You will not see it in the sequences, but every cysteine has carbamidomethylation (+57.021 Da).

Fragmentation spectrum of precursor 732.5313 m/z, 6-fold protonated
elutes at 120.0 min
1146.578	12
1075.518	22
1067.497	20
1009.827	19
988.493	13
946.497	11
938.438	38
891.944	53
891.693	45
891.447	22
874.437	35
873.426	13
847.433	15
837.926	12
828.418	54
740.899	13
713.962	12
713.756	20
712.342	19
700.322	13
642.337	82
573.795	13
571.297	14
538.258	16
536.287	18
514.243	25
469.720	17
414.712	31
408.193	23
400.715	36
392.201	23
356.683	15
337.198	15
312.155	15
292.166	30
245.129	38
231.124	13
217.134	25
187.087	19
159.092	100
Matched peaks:
- immonium W, 159.092
- b6, 642.337
- b7, 828.418
- y8, 938.438
- PF internal, 245.129
- y8-64, 874.437
- b7(2+), 414.712
- YK internal, 292.166
- PF-28 internal, 217.134
- PFY internal, 408.193
- b23(3+), 891.447
- y17(2+), 1067.497
- y26(3+), 1009.827
- PFYK internal, 536.287
- y8(2+), 469.720
- PVD internal, 312.155
- b3, 337.198
- b5, 571.297
- b14(2+), 837.926
Best match: KHAAYAWPFYKPVDVEALGLHDYCDIIK[Methyl]HPMDM[Oxidation]STIK, weak; alternatively KHAAYAWPFYKPVDVEALGLHDYCDIIK[Methyl]HPM[Oxidation]DMSTIK, weak

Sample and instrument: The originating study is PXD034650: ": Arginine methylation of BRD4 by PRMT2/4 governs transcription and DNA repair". Sample origin: Homo sapiens. Experimental condition: strain: HEK293T; material: Myc-BRD4 immunoprecipitate gel band; genotype: overexpression of Myc-BRD4. Protein cleavage by trypsin. Spectra were recorded on Orbitrap Fusion Lumos using HCD fragmentation.